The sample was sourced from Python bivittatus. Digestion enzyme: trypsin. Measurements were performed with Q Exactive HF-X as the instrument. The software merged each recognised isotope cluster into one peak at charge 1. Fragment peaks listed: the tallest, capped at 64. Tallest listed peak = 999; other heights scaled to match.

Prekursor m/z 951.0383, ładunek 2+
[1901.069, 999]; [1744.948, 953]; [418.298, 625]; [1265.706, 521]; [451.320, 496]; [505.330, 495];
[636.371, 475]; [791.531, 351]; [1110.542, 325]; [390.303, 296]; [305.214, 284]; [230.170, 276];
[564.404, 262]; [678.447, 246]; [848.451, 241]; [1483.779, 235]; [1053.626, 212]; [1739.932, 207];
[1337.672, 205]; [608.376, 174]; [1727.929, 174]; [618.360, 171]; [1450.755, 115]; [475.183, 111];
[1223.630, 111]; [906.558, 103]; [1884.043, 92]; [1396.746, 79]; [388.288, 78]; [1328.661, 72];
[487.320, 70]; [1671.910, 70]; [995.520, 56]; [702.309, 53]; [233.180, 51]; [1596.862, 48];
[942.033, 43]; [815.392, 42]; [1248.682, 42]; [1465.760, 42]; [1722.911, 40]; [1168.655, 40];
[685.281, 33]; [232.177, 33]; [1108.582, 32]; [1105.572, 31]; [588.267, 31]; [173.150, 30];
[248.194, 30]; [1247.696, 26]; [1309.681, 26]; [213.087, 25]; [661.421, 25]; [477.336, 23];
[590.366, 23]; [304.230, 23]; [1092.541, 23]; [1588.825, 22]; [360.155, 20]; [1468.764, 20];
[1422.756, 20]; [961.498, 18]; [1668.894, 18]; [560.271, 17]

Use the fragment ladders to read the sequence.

From precursor m/z 951.0383 and charge 2+, the neutral mass comes to 1900.062 Da.

y series, read from the C-terminus, beginning at water plus a proton (19.018):
y1 451.320: +432.302 = K(+304.21)
y2 564.404: +113.084 = L/I
y3 678.447: +114.043 = N
y4 791.531: +113.084 = L/I
y5 906.558: +115.027 = D
y6 1053.626: +147.068 = F
y7 1168.655: +115.029 = D
y8 1265.706: +97.051 = P
y9 1396.746: +131.040 = M
y10 1483.779: +87.033 = S
Whole peptide (MH+) minus the last y ion: 417.29 = L/I with the terminal +304.21

b series | from N-terminus | start H+ (1.007):
b1 418.298: +417.291 = L/I with the terminal +304.21
b2 505.330: +87.032 = S
b3 636.371: +131.041 = M
b5 848.451: +212.080 = a gap that could be D + P
b6 995.520: +147.069 = F
b7 1110.542: +115.022 = D
b8 1223.630: +113.088 = L/I
b9 1337.672: +114.042 = N
b10 1450.755: +113.083 = L/I
(MH+ - H2O) less the final b ion: 432.30 = K(+304.21)

Peptide: [TMTpro]-ISMPDFDLNLK[TMTpro] | calculated mass: 1900.063 Da. These steps cannot tell L from I.

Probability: 0.99
Assigned peaks:
* 213.087 = PD internal
* 305.214 = whole tag
* 360.155 = PDF internal
* 390.303 = a1
* 418.298 = b1
* 451.320 = y1
* 475.183 = PDFD internal
* 477.336 = a2
* 487.320 = b2-18
* 505.330 = b2
* 564.404 = y2
* 588.267 = PDFDL internal
* 608.376 = a3
* 618.360 = b3-18
* 636.371 = b3
* 661.421 = y3-17
* 678.447 = y3
* 702.309 = PDFDLN internal
* 791.531 = y4
* 848.451 = b5
* 906.558 = y5
* 942.033 = precursor-18(2+)
* 995.520 = b6
* 1053.626 = y6
* 1092.541 = b7-18
* 1110.542 = b7
* 1168.655 = y7
* 1223.630 = b8
* 1247.696 = y8-18
* 1248.682 = y8-17
* 1265.706 = y8
* 1309.681 = a9
* 1337.672 = b9
* 1396.746 = y9
* 1422.756 = a10
* 1450.755 = b10
* 1465.760 = y10-18
* 1483.779 = y10
* 1901.069 = precursor